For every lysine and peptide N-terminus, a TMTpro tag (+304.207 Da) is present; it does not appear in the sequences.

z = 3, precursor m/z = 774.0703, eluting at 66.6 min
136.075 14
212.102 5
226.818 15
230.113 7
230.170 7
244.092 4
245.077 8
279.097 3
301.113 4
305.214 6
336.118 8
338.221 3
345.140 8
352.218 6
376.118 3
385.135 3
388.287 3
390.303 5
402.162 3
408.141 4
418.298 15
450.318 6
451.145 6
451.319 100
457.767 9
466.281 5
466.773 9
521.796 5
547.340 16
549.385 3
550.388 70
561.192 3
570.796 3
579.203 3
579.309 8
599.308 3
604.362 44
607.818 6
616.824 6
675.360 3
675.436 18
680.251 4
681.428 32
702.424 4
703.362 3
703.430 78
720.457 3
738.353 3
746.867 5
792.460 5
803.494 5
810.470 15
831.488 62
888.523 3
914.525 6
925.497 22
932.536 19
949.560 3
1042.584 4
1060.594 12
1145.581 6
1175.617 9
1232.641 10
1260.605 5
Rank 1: LEGVQTQDGYDEMVK 99%
Formula: C88[13C]14H164N20[15N]4O34S | Monoisotopic mass: 2319.1914 Da | Bond coverage: 14 of 14 | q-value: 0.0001 | Observed mass: 2319.189 Da
Peak identities: imm. Y (136.075) | internal QT-H2O (212.102) | internal QT (230.113) | internal QD (244.092) | internal DE (245.077) | internal YD (279.097) | internal QDG (301.113) | tag ion (305.214) | internal DGY (336.118) | internal TQD (345.140) | internal DEM (376.118) | a1 (390.303) | internal TQDG (402.162) | internal YDE (408.141) | b1 (418.298) | internal DGYD (451.145) | y1 (451.319) | b2 (547.340) | y2 (550.388) | b3 (604.362) | a4 (675.436) | y3 (681.428) | b4 (703.430) | y4-H2O (792.460) | a5 (803.494) | y4 (810.470) | b5 (831.488) | b6-H2O (914.525) | y5 (925.497) | b6 (932.536) | b7-H2O (1042.584) | b7 (1060.594) | y7 (1145.581) | b8 (1175.617) | b9 (1232.641) | y8 (1260.605)

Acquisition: Protease for the digest: trypsin. Instrument used: Orbitrap Fusion Lumos.